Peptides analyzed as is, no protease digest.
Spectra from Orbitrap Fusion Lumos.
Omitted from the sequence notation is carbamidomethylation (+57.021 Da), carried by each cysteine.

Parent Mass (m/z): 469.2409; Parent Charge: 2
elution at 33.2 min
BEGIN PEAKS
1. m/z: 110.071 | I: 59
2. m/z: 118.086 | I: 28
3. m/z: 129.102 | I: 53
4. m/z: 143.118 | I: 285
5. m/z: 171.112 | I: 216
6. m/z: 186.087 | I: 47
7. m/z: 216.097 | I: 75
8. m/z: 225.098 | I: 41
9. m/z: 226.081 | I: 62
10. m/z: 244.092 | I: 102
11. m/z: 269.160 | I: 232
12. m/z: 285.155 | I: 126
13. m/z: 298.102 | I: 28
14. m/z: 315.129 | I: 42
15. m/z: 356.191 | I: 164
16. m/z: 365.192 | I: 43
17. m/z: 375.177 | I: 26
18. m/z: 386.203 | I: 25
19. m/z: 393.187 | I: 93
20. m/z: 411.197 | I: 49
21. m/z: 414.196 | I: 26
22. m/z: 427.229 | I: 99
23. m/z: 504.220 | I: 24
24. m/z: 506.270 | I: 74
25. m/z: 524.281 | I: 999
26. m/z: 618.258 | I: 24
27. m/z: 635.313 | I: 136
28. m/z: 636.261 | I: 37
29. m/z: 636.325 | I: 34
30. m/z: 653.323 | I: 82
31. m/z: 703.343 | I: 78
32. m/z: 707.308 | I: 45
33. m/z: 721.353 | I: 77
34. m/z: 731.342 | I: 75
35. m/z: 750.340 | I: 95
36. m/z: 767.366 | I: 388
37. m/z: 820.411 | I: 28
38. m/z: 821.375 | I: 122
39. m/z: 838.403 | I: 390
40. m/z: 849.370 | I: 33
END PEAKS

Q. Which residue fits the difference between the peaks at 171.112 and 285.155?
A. Gap 114.043: asparagine (N), residue mass 114.043.

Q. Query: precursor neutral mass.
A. 936.467 Da = 2 × (m/z − 1.00728).

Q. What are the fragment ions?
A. {"y2+ +HL": 269.160, "y3+ +S": 356.191, "y4+ +A": 427.229, "y5+ +P": 524.281, "y6+ +E": 653.323, "y7+ +N": 767.366, "y8+ +A": 838.403, "b2+ +VA": 171.112, "b3+ +N": 285.155, "b4+ +E": 414.196, "y5-H2O+": 506.270, "y6-H2O+": 635.313, "y7-NH3+": 750.340, "y7-H2O++": 375.177, "y8-NH3+": 821.375, "a2+": 143.118, "a4+": 386.203, "int(AN)": 186.087, "int(NE-CO)": 216.097, "int(SH)": 225.098, "int(NE-H2O)": 226.081, "int(NE)": 244.092, "int(ANE)": 315.129, "int(PASH)": 393.187, "imm H": 110.071}

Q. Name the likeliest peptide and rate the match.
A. VANEPASHL, probability 0.99

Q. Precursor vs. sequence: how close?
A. The mass error is +0.8 ppm, as the calculated m/z is 469.2405.

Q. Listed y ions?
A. y2, y3, y4, y5, y6, y7 and y8.

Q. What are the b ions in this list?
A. b2, b3 and b4.